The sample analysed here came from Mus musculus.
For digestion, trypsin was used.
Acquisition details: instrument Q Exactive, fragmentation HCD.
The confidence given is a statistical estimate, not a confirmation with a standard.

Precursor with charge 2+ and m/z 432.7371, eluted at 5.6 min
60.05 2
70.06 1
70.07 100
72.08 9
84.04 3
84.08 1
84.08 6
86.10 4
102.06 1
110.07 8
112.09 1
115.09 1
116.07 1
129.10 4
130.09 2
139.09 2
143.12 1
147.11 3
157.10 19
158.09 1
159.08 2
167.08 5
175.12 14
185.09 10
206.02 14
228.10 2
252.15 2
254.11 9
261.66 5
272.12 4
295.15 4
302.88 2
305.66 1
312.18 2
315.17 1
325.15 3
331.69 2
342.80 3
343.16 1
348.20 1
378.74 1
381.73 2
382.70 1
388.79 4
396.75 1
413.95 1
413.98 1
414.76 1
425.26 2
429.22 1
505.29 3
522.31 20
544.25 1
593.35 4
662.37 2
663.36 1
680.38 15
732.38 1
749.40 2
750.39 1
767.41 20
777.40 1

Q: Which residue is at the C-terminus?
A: R, arginine.

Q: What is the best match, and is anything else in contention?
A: PSSAPLHR (99%)

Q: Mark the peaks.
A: 60.05 imm(S); 70.07 imm(P); 86.10 imm(L/I); 110.07 imm(H); 112.09 imm(R-NH3); 157.10 a2; 158.09 y1-NH3; 159.08 int(SA); 167.08 b2-H2O; 175.12 y1; 185.09 b2; 254.11 b3-H2O; 261.66 y4^2+; 272.12 b3; 295.15 y2-NH3; 312.18 y2; 315.17 a4; 325.15 b4-H2O; 331.69 y6-H2O^2+; 343.16 b4; 348.20 int(PLH); 425.26 y3; 505.29 y4-NH3; 522.31 y4; 593.35 y5; 662.37 y6-H2O; 680.38 y6; 749.40 y7-H2O; 750.39 y7-NH3; 767.41 y7

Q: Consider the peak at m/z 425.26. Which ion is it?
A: Peak m/z 425.26 -> y3: the last 3 residues (LHR), charge 1+.

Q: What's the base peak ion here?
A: At m/z 70.07 the ion is imm(P), which denotes the immonium ion of proline.